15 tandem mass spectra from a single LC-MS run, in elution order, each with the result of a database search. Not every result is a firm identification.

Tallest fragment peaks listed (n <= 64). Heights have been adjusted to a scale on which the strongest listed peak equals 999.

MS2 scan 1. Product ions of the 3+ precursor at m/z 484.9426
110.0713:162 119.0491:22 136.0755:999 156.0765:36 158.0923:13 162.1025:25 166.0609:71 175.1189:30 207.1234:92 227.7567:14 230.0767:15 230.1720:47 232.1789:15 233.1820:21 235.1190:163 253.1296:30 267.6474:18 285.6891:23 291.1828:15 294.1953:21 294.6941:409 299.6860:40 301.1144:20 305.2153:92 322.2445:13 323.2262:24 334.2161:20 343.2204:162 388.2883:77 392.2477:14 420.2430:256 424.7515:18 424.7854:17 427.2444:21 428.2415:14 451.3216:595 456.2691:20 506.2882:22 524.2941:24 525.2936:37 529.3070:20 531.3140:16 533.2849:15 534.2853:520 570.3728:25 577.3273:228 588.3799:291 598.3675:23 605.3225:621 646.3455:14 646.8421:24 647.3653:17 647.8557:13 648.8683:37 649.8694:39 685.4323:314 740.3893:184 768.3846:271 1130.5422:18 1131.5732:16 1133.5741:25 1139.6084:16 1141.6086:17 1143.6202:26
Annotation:
451.3216: y1
588.3799: y2
294.6941: y2++
685.4323: y3
343.2204: y3++
424.7515: y4++
420.2430: b1
534.2853: b2
605.3225: b3
768.3846: b4
570.3728: y2-H2O
392.2477: a1
506.2882: a2
577.3273: a3
740.3893: a4
207.1234: internal PH-CO
235.1190: internal PH
110.0713: immonium H
136.0755: immonium Y
305.2153: cleaved tag
Hits:
  [TMTpro]-N[Deamidated]NAYPHK[TMTpro], 98%
Molecular formula: C53[13C]14H103N13[15N]4O18
Bonds covered: 6 of 6
From protein: NHL repeat-containing protein 2 (NHLRC2, Q8NBF2)
Order taken from the database: none

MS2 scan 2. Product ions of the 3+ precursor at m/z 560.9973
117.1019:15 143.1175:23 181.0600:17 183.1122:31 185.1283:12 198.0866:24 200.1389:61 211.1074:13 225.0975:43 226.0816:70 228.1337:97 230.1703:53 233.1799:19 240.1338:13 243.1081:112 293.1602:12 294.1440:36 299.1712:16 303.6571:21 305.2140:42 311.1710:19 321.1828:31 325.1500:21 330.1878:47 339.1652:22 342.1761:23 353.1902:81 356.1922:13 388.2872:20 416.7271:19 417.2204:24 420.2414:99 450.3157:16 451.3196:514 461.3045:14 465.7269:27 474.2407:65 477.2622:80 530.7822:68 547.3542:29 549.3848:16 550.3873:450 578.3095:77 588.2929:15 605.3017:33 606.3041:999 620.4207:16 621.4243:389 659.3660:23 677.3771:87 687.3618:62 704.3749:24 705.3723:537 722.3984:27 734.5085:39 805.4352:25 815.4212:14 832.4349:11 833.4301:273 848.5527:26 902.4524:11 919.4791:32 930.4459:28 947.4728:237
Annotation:
451.3196: y1
550.3873: y2
621.4243: y3
734.5085: y4
848.5527: y5
420.2414: b1
477.2622: b2
606.3041: b3
705.3723: b4
833.4301: b5
947.4728: b6
588.2929: b3-H2O
687.3618: b4-H2O
815.4212: b5-H2O
930.4459: b6-NH3
578.3095: a3
677.3771: a4
805.4352: a5
919.4791: a6
185.1283: internal LA
200.1389: internal VQ-CO
228.1337: internal VQ
243.1081: internal QN
299.1712: internal NLA
342.1761: internal VQN
356.1922: internal QNL
305.2140: cleaved tag
Hits:
  [TMTpro]-N[Deamidated]GEVQNLAVK[TMTpro], 99%
Molecular formula: C61[13C]14H127N15[15N]4O23
Bonds covered: 9 of 9
Order taken from the database: none

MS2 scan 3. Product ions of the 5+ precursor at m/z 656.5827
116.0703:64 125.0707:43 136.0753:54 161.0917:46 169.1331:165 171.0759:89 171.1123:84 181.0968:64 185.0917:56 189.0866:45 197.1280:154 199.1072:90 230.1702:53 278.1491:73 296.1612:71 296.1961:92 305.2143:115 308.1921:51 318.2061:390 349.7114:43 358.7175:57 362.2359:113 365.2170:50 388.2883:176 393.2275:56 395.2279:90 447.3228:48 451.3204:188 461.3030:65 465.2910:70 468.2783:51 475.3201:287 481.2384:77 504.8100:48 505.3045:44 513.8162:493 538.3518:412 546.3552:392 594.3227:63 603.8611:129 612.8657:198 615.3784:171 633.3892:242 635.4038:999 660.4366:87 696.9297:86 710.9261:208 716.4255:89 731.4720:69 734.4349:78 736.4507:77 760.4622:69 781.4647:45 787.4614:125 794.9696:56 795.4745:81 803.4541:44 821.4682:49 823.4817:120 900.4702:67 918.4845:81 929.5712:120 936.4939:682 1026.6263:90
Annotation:
451.3204: y1
538.3518: y2
635.4038: y3
318.2061: y3++
736.4507: y4
823.4817: y5
781.4647: y17+++
362.2359: b1
475.3201: b2
546.3552: b3
633.3892: b4
734.4349: b5
821.4682: b6
936.4939: b7
615.3784: b4-H2O
716.4255: b5-H2O
803.4541: b6-H2O
918.4845: b7-H2O
447.3228: a2
161.0917: internal ST-CO
169.1331: internal PV-CO
171.0759: internal ST-H2O
171.1123: internal PT-CO
181.0968: internal PT-H2O
185.0917: internal PS
189.0866: internal ST
197.1280: internal PV
199.1072: internal PT
278.1491: internal PPT-H2O
296.1612: internal PPT
296.1961: internal PVV
395.2279: internal PTPV
481.2384: internal PPTAN
594.3227: internal PPTANI
660.4366: internal NIK[TMTpro]
731.4720: internal ANIK[TMTpro]
929.5712: internal PTANIK[TMTpro]
305.2143: cleaved tag
Hits:
  [TMTpro]-GIASTSDPPTANIK[TMTpro]PTPVVSTPSK[TMTpro] as its M+1 isotope, 95%
Molecular formula: C127[13C]21H248N30[15N]6O45
Bonds covered: 12 of 23
From protein: Nucleoprotein TPR (TPR, P12270)
Order taken from the database: P8-V19

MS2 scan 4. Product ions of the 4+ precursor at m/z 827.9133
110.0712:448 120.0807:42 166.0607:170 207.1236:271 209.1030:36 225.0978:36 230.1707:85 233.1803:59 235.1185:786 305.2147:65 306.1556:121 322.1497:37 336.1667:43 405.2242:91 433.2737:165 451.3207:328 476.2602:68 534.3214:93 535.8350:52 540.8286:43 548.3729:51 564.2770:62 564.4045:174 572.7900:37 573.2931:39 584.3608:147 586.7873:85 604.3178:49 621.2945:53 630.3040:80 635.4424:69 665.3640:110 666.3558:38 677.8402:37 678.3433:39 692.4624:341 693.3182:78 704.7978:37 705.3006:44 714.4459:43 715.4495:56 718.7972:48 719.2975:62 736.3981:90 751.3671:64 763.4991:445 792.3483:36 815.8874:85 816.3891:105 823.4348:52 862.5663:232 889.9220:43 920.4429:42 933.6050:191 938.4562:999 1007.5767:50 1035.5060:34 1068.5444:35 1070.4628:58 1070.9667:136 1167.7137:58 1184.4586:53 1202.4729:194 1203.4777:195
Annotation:
451.3207: y1
564.4045: y2
635.4424: y3
692.4624: y4
763.4991: y5
862.5663: y6
933.6050: y7
535.8350: y8++
1167.7137: y9
584.3608: y9++
433.2737: b1
534.3214: b2
665.3640: b3
736.3981: b4
823.4348: b5
938.4562: b6
1035.5060: b7
586.7873: b8++
630.3040: b9++
751.3671: b11++
815.8874: b12++
1070.4628: b16++
920.4429: b6-H2O
621.2945: b9-H2O++
677.8402: b10-H2O++
207.1236: internal PH-CO
209.1030: internal HA
225.0978: internal HS
235.1185: internal PH
306.1556: internal PHA
322.1497: internal PHS
405.2242: internal PHAV
476.2602: internal PHAVA
564.2770: internal PHSLE
693.3182: internal PHSLEE
110.0712: immonium H
120.0807: immonium F
305.2147: cleaved tag
678.3433: b10-H2O++ isotope
816.3891: b12++ isotope
1070.9667: b16++ isotope
Hits:
  [TMTpro]-QTMASDPHSLEEFC[Carbamidomethyl]SDPHAVAGALK[TMTpro] as its M+2 isotope, 99%
Molecular formula: C130[13C]14H226N34[15N]4O46S2
Bonds covered: 20 of 24
Order taken from the database: L10-E11, F13-D16

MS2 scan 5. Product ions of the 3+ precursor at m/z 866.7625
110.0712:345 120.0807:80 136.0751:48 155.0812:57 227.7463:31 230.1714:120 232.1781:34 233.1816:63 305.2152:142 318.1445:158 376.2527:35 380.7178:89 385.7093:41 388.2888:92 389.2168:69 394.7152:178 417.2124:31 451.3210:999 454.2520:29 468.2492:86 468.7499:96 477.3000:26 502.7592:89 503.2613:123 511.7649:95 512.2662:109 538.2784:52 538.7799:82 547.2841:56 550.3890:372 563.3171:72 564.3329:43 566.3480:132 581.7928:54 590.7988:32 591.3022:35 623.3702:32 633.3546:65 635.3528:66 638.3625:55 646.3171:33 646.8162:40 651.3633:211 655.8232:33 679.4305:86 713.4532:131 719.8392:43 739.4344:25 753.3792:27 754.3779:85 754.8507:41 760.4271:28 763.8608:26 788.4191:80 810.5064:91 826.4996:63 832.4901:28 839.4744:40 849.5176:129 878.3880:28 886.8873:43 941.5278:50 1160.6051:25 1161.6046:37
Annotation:
451.3210: y1
566.3480: y2
679.4305: y3
826.4996: y4
941.5278: y5
376.2527: b1
477.3000: b2
564.3329: b3
651.3633: b4
788.4191: b5
394.7152: b5++
468.2492: b6++
511.7649: b7++
547.2841: b8++
590.7988: b9++
719.8392: b11++
633.3546: b4-H2O
385.7093: b5-H2O++
502.7592: b7-H2O++
538.2784: b8-H2O++
581.7928: b9-H2O++
646.3171: b10-H2O++
623.3702: a4
760.4271: a5
110.0712: immonium H
120.0807: immonium F
305.2152: cleaved tag
468.7499: b6++ isotope
503.2613: b7-H2O++ isotope
512.2662: b7++ isotope
538.7799: b8-H2O++ isotope
591.3022: b9++ isotope
646.8162: b10-H2O++ isotope
Hits:
  [TMTpro]-ATSSHFSASEESMDFLDK[TMTpro] as its M+1 isotope, 99%
Molecular formula: C100[13C]14H175N23[15N]4O39S
Bonds covered: 15 of 17
From protein: MYND-type zinc finger-containing chromatin reader ZMYND8 (ZMYND8, Q9ULU4)
Order taken from the database: S12-M13

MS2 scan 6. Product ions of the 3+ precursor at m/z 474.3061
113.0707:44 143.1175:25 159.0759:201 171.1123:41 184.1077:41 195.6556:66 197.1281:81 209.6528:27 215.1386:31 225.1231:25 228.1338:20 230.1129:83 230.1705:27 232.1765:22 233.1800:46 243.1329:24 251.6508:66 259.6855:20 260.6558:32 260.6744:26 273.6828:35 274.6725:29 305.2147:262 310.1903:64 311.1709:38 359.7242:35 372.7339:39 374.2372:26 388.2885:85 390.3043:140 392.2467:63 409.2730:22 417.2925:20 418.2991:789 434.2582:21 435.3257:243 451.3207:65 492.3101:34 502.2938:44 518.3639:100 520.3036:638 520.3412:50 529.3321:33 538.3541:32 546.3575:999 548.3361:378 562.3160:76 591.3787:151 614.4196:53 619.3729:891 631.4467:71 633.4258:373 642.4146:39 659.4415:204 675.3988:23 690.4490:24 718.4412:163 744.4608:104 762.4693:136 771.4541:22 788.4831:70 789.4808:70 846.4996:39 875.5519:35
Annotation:
451.3207: y1
520.3412: y2
260.6744: y2++
633.4258: y3
762.4693: y4
875.5519: y5
418.2991: b1
546.3575: b2
659.4415: b3
788.4831: b4
744.4608: y4-H2O
372.7339: y4-H2O++
529.3321: b2-NH3
642.4146: b3-NH3
771.4541: b4-NH3
390.3043: a1
518.3639: a2
631.4467: a3
215.1386: internal LE-CO
225.1231: internal LE-H2O
243.1329: internal LE
305.2147: cleaved tag
789.4808: b4 isotope
Hits:
  [TMTpro]-LQLELS[Dehydrated]K[TMTpro], 85%
Molecular formula: C53[13C]14H115N11[15N]4O17
Bonds covered: 6 of 6
Order taken from the database: none

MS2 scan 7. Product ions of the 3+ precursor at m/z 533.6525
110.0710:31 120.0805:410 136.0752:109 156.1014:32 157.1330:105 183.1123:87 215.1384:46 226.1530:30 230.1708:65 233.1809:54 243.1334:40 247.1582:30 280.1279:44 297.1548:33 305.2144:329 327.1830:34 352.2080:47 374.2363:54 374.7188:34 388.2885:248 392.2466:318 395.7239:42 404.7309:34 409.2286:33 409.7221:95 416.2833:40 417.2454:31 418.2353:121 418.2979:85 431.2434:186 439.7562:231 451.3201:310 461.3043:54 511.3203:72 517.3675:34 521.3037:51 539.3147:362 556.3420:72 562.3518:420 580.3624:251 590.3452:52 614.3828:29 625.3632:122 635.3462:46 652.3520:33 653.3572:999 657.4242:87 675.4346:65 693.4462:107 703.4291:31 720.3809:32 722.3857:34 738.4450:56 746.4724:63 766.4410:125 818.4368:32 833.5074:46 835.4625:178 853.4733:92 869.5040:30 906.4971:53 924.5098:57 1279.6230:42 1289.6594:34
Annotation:
451.3201: y1
562.3518: y2
675.4346: y3
746.4724: y4
833.5074: y5
392.2466: b1
539.3147: b2
653.3572: b3
766.4410: b4
853.4733: b5
924.5098: b6
657.4242: y3-H2O
521.3037: b2-H2O
635.3462: b3-H2O
835.4625: b5-H2O
906.4971: b6-H2O
511.3203: a2
625.3632: a3
738.4450: a4
120.0805: immonium F
305.2144: cleaved tag
Hits:
  [TMTpro]-SFNLSALE[Dehydrated]K[TMTpro], 75%
  [TMTpro]-SFNLS[Dehydrated]ALEK[TMTpro], 5%
Positional isomers that this scan does not fully resolve.

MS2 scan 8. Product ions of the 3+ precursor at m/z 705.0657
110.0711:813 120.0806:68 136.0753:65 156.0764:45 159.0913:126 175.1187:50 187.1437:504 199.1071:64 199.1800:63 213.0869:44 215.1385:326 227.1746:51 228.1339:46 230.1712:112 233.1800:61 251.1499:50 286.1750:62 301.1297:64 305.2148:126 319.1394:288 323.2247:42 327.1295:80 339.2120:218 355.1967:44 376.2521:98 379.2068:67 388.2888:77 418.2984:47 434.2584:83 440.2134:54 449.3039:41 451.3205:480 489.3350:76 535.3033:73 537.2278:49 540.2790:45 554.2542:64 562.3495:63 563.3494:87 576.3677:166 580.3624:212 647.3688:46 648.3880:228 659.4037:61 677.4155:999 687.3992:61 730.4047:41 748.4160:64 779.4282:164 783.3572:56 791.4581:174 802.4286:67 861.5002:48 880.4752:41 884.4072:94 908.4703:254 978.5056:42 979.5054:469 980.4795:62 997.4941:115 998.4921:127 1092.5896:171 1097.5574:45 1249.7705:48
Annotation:
451.3205: y1
580.3624: y2
677.4155: y3
339.2120: y3++
791.4581: y4
215.1385: b2
286.1750: b3
884.4072: b10
997.4941: b11
562.3495: y2-H2O
659.4037: y3-H2O
355.1967: b4-H2O
540.2790: b7-H2O
187.1437: a2
327.1295: internal PDN
440.2134: internal PDNL
305.2148: cleaved tag
998.4921: b11 isotope
Hits:
  TLASAGGPDNLVLLNPEK[TMTpro], 90%
Molecular formula: C87[13C]7H158N22[15N]2O30
Bonds covered: 8 of 17
From protein: Alpha-adducin (ADD1, P35611)
Order taken from the database: T1-L2, S4-N10, V12-L14

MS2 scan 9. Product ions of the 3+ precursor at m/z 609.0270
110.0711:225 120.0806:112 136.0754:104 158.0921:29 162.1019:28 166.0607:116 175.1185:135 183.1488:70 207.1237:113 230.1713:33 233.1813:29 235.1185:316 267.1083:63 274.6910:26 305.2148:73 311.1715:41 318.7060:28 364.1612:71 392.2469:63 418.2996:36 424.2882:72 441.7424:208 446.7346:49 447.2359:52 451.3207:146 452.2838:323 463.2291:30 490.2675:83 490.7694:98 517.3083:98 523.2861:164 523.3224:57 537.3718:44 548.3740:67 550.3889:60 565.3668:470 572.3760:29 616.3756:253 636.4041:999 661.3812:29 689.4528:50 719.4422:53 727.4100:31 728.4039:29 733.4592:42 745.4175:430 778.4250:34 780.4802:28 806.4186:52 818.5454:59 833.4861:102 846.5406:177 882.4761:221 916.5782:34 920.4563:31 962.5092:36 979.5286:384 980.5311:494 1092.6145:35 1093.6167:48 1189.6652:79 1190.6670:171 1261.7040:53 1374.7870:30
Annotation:
175.1185: y1
517.3083: y4
616.3756: y5
745.4175: y6
882.4761: y7
441.7424: y7++
979.5286: y8
490.2675: y8++
1092.6145: y9
1189.6652: y10
452.2838: b1
565.3668: b2
636.4041: b3
733.4592: b4
846.5406: b5
158.0921: y1-NH3
727.4100: y6-H2O
962.5092: y8-NH3
424.2882: a1
537.3718: a2
818.5454: a5
207.1237: internal PH-CO
235.1185: internal PH
267.1083: internal HE
364.1612: internal PHE
463.2291: internal PHEV
110.0711: immonium H
120.0806: immonium F
305.2148: cleaved tag
490.7694: y8++ isotope
Hits:
  [TMTpro]-FLAPLPHEVTQLR, 99%
Molecular formula: C79[13C]7H138N20[15N]2O21
Bonds covered: 10 of 12
From protein: SH3 and PX domain-containing protein 2B (SH3PXD2B, A1X283)
Order taken from the database: T10-L12

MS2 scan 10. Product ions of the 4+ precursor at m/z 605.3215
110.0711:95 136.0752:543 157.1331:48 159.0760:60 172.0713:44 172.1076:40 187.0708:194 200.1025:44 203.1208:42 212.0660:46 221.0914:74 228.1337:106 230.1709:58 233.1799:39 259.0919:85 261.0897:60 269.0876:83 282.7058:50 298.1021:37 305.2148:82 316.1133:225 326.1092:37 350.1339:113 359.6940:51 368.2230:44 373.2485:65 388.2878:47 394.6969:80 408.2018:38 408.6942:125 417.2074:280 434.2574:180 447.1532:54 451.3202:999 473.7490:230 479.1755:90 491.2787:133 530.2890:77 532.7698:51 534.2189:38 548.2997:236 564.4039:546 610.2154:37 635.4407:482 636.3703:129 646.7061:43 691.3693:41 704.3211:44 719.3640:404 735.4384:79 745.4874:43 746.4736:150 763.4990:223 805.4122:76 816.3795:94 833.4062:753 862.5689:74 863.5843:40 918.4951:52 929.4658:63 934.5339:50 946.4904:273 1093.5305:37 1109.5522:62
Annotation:
451.3202: y1
564.4039: y2
282.7058: y2++
635.4407: y3
763.4990: y4
862.5689: y5
434.2574: b1
491.2787: b2
548.2997: b3
719.3640: b5
833.4062: b6
946.4904: b7
1109.5522: b8
745.4874: y4-H2O
746.4736: y4-NH3
530.2890: b3-H2O
816.3795: b6-NH3
929.4658: b7-NH3
691.3693: a5
805.4122: a6
918.4951: a7
159.0760: internal GE-CO
172.0713: internal GN
172.1076: internal QA-CO
187.0708: internal GE
200.1025: internal QA
221.0914: internal YG
228.1337: internal NL
259.0919: internal EE
261.0897: internal EM
298.1021: internal GEE-H2O
316.1133: internal GEE
350.1339: internal YGE
447.1532: internal GEEM
479.1755: internal YGEE
136.0752: immonium Y
305.2148: cleaved tag
Hits:
  [TMTpro]-EGGGNNLYGEEMVQALK[TMTpro] as its M+1 isotope, 99%
Molecular formula: C92[13C]14H171N23[15N]4O34S
Bonds covered: 12 of 16
From protein: Glutathione synthetase (GSS, P48637)
Order taken from the database: G4-N5, G9-M12

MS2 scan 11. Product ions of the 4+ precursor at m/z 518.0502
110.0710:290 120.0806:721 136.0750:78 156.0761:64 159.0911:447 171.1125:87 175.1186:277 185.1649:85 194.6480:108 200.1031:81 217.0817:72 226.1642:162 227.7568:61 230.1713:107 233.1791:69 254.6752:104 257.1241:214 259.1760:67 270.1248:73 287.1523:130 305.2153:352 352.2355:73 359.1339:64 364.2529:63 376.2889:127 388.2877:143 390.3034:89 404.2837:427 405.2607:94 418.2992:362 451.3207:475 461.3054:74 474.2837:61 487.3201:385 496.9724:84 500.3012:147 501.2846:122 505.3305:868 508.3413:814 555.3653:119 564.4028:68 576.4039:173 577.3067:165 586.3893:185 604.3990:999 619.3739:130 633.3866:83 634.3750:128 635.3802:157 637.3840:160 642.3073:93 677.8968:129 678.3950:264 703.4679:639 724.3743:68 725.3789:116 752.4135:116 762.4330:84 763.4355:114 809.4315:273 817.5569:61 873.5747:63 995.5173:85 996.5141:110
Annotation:
451.3207: y1
226.1642: y1++
508.3413: y2
254.6752: y2++
637.3840: y3
752.4135: y4
809.4315: y5
995.5173: y6
404.2837: b1
505.3305: b2
604.3990: b3
703.4679: b4
873.5747: b6
619.3739: y3-H2O
487.3201: b2-H2O
586.3893: b3-H2O
376.2889: a1
576.4039: a3
171.1125: internal LG
200.1031: internal AQ
257.1241: internal GAQ
359.1339: internal WGD
159.0911: immonium W
305.2153: cleaved tag
996.5141: y6 isotope
Hits:
  [TMTpro]-VTVVLGAQWGDEGK[TMTpro] as its M+2 isotope, 99%
Molecular formula: C81[13C]14H153N19[15N]4O27
Bonds covered: 11 of 13
Order taken from the database: L5-G6, A7-Q8

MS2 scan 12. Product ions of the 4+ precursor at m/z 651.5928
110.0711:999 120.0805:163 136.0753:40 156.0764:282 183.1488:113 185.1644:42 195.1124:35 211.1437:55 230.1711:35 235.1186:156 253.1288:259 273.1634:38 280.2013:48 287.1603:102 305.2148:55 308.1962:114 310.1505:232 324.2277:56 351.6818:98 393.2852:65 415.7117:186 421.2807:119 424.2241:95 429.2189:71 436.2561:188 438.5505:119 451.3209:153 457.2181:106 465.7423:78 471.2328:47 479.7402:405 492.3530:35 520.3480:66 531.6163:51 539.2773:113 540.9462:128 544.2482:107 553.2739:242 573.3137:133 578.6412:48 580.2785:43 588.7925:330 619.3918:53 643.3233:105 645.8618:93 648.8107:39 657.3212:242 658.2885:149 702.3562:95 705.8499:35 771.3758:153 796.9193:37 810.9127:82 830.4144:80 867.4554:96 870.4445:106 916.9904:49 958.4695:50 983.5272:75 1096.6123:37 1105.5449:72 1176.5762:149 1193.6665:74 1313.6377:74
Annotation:
156.0764: y1
253.1288: y2
310.1505: y3
457.2181: y4
544.2482: y5
658.2885: y6
771.3758: y7
870.4445: y8
983.5272: y9
1096.6123: y10
1193.6665: y11
645.8618: y12++
436.2561: b1
573.3137: b2
287.1603: b2++
702.3562: b3
351.6818: b3++
830.4144: b4
415.7117: b4++
958.4695: b5
479.7402: b5++
1105.5449: b6
553.2739: b6++
1176.5762: b7
588.7925: b7++
1313.6377: b8
657.3212: b8++
438.5505: b8+++
705.8499: b9++
810.9127: b11++
540.9462: b11+++
867.4554: b12++
578.6412: b12+++
916.9904: b13++
235.1186: y2-H2O
580.2785: b7-NH3++
648.8107: b8-NH3++
183.1488: internal PL-CO
195.1124: internal PP
211.1437: internal PL
308.1962: internal PPL
324.2277: internal PLL
421.2807: internal PPLL
520.3480: internal PPLLV
110.0711: immonium H
120.0805: immonium F
305.2148: cleaved tag
Hits:
  [TMTpro]-MHEQQFAHPPLLVLNSFGPH, 99%
Molecular formula: C114[13C]7H180N30[15N]2O30S
Bonds covered: 19 of 19
From protein: Suppressor of SWI4 1 homolog (PPAN, Q9NQ55)
Order taken from the database: none

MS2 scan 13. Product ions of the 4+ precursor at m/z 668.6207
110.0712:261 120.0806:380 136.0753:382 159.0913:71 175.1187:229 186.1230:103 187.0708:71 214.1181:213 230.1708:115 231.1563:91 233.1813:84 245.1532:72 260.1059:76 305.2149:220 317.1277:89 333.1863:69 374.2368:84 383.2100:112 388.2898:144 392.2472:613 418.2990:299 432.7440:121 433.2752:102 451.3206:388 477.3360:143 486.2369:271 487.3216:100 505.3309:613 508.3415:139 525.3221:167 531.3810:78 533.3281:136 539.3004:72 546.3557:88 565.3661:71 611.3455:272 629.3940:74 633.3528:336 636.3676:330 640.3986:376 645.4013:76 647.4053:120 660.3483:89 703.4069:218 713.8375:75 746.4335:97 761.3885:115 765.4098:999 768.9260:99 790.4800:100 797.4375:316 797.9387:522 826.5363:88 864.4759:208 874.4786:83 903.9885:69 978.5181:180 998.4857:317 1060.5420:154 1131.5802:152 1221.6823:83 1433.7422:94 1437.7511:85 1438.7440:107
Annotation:
175.1187: y1
333.1863: y3
525.3221: y7++
1221.6823: y9
611.3455: y9++
703.4069: y11++
768.9260: y12++
797.4375: y13++
903.9885: y15++
392.2472: b1
636.3676: b3
765.4098: b4
864.4759: b5
978.5181: b6
260.1059: internal GMA
120.0806: immonium F
305.2149: cleaved tag
797.9387: y13++ isotope
Hits:
  [TMTpro]-SPFEVNVGMALGDANK[TMTpro]VSAR as its M+1 isotope, 99%
Molecular formula: C104[13C]14H194N28[15N]4O35S
Bonds covered: 12 of 19
From protein: Filamin-C (FLNC, Q14315)
Order taken from the database: P2-F3, A10-L11, G12-D13, A14-V17, S18-A19

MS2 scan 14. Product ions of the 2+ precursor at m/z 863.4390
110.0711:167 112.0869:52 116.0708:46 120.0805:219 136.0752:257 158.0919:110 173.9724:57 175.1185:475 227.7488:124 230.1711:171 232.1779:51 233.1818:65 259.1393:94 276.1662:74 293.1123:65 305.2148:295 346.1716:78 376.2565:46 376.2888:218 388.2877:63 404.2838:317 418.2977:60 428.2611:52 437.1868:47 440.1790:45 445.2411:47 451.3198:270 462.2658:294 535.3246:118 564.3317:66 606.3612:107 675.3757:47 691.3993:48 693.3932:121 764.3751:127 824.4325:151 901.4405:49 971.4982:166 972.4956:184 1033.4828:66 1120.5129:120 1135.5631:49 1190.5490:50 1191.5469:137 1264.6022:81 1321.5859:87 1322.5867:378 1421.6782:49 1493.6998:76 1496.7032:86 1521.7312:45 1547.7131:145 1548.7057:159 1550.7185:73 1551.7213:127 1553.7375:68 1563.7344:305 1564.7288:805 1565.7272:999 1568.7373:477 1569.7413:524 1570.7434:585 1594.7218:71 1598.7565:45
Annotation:
175.1185: y1
276.1662: y2
462.2658: y4
901.4405: y7
1190.5490: y10
1321.5859: y11
404.2838: b1
535.3246: b2
606.3612: b3
693.3932: b4
824.4325: b5
971.4982: b6
158.0919: y1-NH3
259.1393: y2-NH3
346.1716: y3-NH3
445.2411: y4-NH3
675.3757: b4-H2O
376.2888: a1
437.1868: internal ASMF
440.1790: internal FYE
112.0869: immonium R-NH3
120.0805: immonium F
136.0752: immonium Y
305.2148: cleaved tag
972.4956: b6 isotope
1191.5469: y10 isotope
1322.5867: y11 isotope
Hits:
  [TMTpro]-VMASMFYEVSTR as its M+1 isotope, 99%
Molecular formula: C70[13C]7H122N16[15N]2O22S2
Bonds covered: 9 of 11
From protein: Multifunctional protein CAD (CAD, P27708)
Order taken from the database: Y7-E8, V9-S10

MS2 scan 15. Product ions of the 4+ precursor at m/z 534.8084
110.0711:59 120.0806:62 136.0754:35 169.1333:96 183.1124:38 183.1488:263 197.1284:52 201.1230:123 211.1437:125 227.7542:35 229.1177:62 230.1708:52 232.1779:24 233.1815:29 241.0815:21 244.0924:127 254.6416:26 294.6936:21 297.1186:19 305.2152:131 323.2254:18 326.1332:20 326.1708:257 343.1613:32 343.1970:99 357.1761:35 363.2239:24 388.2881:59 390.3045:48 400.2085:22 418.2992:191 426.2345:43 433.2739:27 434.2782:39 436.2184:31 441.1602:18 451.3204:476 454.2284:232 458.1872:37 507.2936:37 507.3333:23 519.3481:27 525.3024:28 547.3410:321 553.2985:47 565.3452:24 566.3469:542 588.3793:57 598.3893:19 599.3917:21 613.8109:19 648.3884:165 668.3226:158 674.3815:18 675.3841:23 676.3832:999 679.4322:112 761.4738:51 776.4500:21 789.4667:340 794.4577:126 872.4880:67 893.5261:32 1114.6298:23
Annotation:
451.3204: y1
566.3469: y2
679.4322: y3
794.4577: y4
893.5261: y5
418.2992: b1
547.3410: b2
676.3832: b3
789.4667: b4
1114.6298: b7
776.4500: y4-H2O
390.3045: a1
519.3481: a2
648.3884: a3
761.4738: a4
183.1488: internal IP-CO
201.1230: internal LD-CO
211.1437: internal IP
229.1177: internal LD
244.0924: internal DQ
326.1708: internal PLD
343.1613: internal DQV
357.1761: internal LDQ
454.2284: internal PLDQ
458.1872: internal DQVD
553.2985: internal PLDQV
668.3226: internal PLDQVD
305.2152: cleaved tag
Hits:
  [TMTpro]-IEEIPLDQVDIDK[TMTpro] as its M+1 isotope, 99%
Molecular formula: C83[13C]14H161N17[15N]4O31
Bonds covered: 10 of 12
From protein: Ubiquitin carboxyl-terminal hydrolase 7 (USP7, Q93009)
Order taken from the database: P5-D7

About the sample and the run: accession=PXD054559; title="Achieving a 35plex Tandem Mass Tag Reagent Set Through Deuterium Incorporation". The origin of the sample is Homo sapiens. Sample conditions: material: cells. Peptides were generated by digestion with trypsin. Fragmentation mode: HCD.